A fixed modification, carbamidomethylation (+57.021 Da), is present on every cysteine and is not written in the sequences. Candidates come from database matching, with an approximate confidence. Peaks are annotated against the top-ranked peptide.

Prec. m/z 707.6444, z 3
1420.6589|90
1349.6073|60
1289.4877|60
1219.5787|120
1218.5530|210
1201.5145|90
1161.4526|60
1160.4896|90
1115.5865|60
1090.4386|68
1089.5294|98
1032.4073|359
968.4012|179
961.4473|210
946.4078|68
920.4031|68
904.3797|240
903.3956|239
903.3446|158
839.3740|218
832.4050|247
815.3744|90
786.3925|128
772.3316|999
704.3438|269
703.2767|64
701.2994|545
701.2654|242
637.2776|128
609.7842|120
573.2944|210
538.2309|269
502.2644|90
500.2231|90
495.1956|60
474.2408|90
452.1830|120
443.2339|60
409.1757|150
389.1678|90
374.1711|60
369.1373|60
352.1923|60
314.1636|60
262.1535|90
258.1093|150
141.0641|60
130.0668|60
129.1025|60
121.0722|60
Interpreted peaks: 262.15 is y2; 538.23 is y4; 701.30 is y5; 772.33 is y6; 452.18 is y7++; 1032.41 is y8; 1160.49 is y9; 502.26 is b4; 704.34 is b6; 832.41 is b7; 961.45 is b8; 1218.55 is b10; 609.78 is b10++; 1349.61 is b11; 839.37 is y7-CH4SO; 815.37 is b7-NH3; 1201.51 is b10-NH3; 258.11 is QE internal; 495.20 is EMAY internal
Proposed sequence: KMELAMQEQEMAYEM[Oxidation]SR (high)
PTMs: oxidation on M15; Formula: C86H141N23O31S4; Monoisotopic mass: 2119.9047 Da; Precursor error: +3.2 ppm; Matched intensity: 57%; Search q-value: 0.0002; Taxon: Fasciola hepatica; Observed mass: 2119.911 Da; Residues whose order the peaks leave open: K1-L4, A5-M6, E14-M15, S16-R17

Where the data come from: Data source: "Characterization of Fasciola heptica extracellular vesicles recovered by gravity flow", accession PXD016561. Species: Fasciola hepatica. Extracellular vesicles from 5 h adult worm excretory-secretory culture, concentrated by gravity flow dialysis (1000 kDa) and 0.2 µm filtered; in-solution trypsin digestion, C18 stage tip, nanoLC-ESI-MS/MS on Orbitrap Fusion, Mascot/Scaffold search. Sample details: material: extracellular vesicles from excretory-secretory products; time: adult stage, 5 h culture; extract: gravity flow dialysis isolation. Digestion of the proteins employed trypsin.